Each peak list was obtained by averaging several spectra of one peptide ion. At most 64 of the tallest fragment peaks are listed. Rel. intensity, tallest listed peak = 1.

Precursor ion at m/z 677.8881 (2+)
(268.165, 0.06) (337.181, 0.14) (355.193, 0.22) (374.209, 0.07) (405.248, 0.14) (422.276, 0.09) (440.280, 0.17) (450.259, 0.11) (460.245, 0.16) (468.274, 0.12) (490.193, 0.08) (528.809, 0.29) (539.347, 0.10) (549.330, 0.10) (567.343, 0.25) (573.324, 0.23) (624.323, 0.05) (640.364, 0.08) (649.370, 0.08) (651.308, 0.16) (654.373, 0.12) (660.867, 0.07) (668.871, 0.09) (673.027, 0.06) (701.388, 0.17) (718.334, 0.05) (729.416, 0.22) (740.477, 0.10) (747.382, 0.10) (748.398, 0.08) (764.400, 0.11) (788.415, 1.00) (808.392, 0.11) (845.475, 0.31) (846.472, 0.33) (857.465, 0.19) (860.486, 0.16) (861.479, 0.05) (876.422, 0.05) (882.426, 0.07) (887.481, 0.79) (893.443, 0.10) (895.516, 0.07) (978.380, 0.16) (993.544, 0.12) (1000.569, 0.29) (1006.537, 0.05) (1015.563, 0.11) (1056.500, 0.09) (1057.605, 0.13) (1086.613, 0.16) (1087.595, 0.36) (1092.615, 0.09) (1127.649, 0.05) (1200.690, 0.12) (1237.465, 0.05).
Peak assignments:
460.245 y4
573.324 y5
701.388 y6
788.415 y7
887.481 y8
1000.569 y9
1087.595 y10
1200.690 y11
649.370 y12++
268.165 b3
355.193 b4
468.274 b5
567.343 b6
654.373 b7
895.516 b9
640.364 y12-H2O++
337.181 b4-H2O
450.259 b5-H2O
549.330 b6-H2O
440.280 a5
539.347 a6
668.871 precursor-H2O++
Proposed peptides: {"GPLSLVSQLGIDR": 0.99}
Theoretical neutral mass: 1353.7616 Da
Matched intensity: 54%
Backbone bonds with an ion: 9 of 12
Order taken from the database: G10-R13

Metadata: Material from Zea mays was analysed. Fragmentation type: CID.